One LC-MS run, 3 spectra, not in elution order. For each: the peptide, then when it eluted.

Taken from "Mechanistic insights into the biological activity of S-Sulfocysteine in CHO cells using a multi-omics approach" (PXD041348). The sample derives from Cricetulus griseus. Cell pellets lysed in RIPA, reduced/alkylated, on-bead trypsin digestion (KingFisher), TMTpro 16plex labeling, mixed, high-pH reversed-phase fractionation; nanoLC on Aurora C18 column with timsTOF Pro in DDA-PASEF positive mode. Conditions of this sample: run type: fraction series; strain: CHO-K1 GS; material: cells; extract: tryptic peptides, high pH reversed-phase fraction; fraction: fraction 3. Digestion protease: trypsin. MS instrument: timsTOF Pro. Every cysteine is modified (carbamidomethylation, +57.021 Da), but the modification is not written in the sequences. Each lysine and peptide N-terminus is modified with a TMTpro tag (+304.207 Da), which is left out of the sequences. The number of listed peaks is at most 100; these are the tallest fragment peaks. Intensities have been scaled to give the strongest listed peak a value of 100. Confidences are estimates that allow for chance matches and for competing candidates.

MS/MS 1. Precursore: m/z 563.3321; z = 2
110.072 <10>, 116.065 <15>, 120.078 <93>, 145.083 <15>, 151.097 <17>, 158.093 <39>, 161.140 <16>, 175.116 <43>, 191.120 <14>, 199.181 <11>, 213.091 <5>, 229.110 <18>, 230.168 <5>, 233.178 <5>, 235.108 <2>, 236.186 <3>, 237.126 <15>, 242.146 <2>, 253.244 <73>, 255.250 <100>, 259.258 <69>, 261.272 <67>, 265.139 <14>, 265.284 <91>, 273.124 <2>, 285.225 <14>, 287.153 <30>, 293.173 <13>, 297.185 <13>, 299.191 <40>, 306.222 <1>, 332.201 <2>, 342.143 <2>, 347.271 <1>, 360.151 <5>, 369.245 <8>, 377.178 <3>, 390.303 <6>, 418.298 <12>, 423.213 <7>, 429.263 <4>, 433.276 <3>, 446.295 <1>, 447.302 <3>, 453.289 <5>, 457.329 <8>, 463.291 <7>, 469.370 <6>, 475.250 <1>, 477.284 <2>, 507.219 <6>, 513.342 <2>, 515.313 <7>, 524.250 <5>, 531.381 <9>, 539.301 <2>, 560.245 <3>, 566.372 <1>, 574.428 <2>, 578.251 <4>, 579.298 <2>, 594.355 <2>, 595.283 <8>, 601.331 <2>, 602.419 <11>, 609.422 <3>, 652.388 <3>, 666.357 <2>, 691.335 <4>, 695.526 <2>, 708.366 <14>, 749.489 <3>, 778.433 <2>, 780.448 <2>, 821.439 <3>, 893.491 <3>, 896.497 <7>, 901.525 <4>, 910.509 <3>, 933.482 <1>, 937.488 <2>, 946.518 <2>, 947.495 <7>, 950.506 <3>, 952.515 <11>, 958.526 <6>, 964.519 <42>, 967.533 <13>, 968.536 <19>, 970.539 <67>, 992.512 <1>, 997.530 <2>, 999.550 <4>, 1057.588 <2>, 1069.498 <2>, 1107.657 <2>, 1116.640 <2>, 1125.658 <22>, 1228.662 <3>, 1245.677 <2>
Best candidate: IIAFSDR
How sure: good, 95%
Close rivals: none close
Labelled peaks: y1-NH3+ (158.093), y1+ (175.116), y3-NH3+ (360.151), y3+ (377.178), a1+ (390.303), b1+ (418.298), y4-NH3+ (507.219), y4+ (524.250), b2+ (531.381), a3+ (574.428), y5-NH3+ (578.251), y5+ (595.283), b3+ (602.419), y6-NH3+ (691.335), y6+ (708.366), b4+ (749.489), p+ (1125.658)
RT: 96.4 min

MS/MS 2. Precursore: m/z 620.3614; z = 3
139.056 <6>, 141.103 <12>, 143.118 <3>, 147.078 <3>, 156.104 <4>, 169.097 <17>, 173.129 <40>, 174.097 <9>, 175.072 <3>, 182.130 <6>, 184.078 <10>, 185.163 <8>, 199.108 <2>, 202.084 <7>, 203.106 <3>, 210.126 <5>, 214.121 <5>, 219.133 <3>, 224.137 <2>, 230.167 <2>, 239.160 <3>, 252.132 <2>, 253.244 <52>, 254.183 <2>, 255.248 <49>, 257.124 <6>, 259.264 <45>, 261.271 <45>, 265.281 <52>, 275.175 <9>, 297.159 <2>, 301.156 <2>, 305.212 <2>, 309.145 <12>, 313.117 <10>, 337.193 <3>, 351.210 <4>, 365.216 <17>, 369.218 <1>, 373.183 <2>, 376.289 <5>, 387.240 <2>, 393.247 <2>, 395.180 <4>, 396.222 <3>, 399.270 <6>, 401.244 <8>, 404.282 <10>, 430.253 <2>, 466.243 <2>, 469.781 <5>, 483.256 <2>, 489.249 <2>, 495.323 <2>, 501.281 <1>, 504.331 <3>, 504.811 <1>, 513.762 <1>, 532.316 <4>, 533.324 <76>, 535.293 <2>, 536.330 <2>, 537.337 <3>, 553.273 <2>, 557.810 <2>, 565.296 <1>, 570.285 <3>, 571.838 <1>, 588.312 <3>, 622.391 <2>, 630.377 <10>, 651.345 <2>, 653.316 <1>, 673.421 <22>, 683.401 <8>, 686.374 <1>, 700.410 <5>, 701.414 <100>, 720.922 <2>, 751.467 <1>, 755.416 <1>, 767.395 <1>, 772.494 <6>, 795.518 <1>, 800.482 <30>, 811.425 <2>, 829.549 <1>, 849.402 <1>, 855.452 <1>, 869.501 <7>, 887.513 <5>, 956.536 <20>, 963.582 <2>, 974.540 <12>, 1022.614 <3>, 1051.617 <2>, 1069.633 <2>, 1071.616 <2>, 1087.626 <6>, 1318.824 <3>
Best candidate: VEPAVSSIVNSIQVL
How sure: firm, 99%
Close rivals: none close
Labelled peaks: whole tag (305.212), a1+ (376.289), b1+ (404.282), b2+ (533.324), b3+ (630.377), a4+ (673.421), b4-H2O+ (683.401), b4+ (701.414), b5+ (800.482), b6-H2O+ (869.501), b6+ (887.513), b7-H2O+ (956.536), b7+ (974.540), b8+ (1087.626)
RT: 171.8 min

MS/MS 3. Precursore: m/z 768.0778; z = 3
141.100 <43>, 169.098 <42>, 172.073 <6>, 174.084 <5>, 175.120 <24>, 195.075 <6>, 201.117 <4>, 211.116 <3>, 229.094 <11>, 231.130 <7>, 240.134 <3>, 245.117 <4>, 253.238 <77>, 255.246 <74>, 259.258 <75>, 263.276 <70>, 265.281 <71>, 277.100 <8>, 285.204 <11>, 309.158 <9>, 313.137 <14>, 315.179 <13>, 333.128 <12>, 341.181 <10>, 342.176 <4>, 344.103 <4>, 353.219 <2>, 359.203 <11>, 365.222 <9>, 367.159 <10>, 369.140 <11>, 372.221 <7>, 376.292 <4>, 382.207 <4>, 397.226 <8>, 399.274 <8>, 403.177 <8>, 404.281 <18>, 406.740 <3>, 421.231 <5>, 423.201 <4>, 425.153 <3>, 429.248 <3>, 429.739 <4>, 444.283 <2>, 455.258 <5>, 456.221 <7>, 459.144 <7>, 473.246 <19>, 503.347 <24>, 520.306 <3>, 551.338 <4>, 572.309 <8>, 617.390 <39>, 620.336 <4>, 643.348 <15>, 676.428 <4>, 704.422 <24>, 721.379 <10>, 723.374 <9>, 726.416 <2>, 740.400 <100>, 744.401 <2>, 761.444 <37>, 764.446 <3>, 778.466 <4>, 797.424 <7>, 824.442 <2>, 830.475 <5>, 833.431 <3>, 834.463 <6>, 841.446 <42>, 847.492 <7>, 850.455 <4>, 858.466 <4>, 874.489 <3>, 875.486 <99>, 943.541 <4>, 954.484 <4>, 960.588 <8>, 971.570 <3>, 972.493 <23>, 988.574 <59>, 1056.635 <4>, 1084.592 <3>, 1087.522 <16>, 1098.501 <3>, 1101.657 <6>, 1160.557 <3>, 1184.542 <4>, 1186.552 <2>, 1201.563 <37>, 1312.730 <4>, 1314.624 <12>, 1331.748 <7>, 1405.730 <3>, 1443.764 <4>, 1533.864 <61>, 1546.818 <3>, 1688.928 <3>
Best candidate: VVNSGNLLNDMTPAVNPSR
How sure: firm, 99%
Close rivals: none close
Labelled peaks: internal-PA-CO (141.100), internal-PA (169.098), y1+ (175.120), y3-NH3+ (342.176), y3+ (359.203), a1+ (376.292), internal-PAVN (382.207), b1+ (404.281), y8++ (421.231), internal-NLLN (455.258), y4-NH3+ (456.221), y4+ (473.246), b2+ (503.347), y5+ (572.309), b3+ (617.390), y6+ (643.348), a4+ (676.428), b4+ (704.422), y7-NH3+ (723.374), y7+ (740.400), b5+ (761.444), y8+ (841.446), a6+ (847.492), b6-NH3+ (858.466), b6+ (875.486), y9-H2O+ (954.484), y9+ (972.493), b7+ (988.574), y10+ (1087.522), b8+ (1101.657), y11-NH3+ (1184.542), y11+ (1201.563), b10-H2O+ (1312.730), y12+ (1314.624), b11-H2O+ (1443.764)
RT: 124.7 min